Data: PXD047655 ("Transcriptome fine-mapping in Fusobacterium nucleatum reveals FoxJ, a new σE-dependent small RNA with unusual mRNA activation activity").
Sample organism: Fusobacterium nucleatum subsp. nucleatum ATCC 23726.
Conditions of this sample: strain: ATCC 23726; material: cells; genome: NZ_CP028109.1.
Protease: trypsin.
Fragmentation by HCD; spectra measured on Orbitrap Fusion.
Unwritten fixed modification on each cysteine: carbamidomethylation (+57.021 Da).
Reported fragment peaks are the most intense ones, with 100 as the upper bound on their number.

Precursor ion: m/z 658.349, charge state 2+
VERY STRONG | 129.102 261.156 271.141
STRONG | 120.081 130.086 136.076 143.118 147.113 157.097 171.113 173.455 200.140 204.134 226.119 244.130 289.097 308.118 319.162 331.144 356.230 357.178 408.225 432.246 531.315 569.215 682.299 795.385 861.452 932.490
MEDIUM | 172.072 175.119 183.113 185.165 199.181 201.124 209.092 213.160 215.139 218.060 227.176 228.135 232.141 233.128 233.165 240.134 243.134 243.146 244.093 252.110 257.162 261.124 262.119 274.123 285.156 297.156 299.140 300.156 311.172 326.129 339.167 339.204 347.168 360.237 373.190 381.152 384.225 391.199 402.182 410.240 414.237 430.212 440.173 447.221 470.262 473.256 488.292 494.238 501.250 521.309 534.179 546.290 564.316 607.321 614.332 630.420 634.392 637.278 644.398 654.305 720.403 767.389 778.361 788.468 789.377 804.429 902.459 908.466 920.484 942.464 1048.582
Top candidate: GMHNEILIFNK
Confidence: high
Lower-ranked matches: n/a
Molecular formula: C59H94N16O16S
Backbone bonds with an ion: 9 of 10
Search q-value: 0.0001
Organism: Fusobacterium nucleatum
Order taken from the database: G1-M2
Peak identities: 147.113 y1, 261.156 y2, 408.225 y3, 521.309 y4, 634.392 y5, 564.316 y9^2, 326.129 b3, 440.173 b4, 569.215 b5, 682.299 b6, 795.385 b7, 908.466 b8, 129.102 y1-18, 130.086 y1-17, 243.146 y2-18, 244.130 y2-17, 391.199 y3-17, 308.118 b3-18, 778.361 b7-17, 654.305 a6, 767.389 a7, 339.167 internal-NEI-18, 357.178 internal-NEI, 381.152 internal-HNE, 470.262 internal-NEIL, 494.238 internal-HNEI, 120.081 immonium F
Likely also present: VGNIAGCIVIDGK/2 at m/z 658.36, with 157.097 b2, 204.134 y2, 271.141 b3, 319.162 y3, 384.225 b4, 432.246 y4, 531.315 y5, 644.398 y6, 804.429 y7, 861.452 y8, 932.490 y9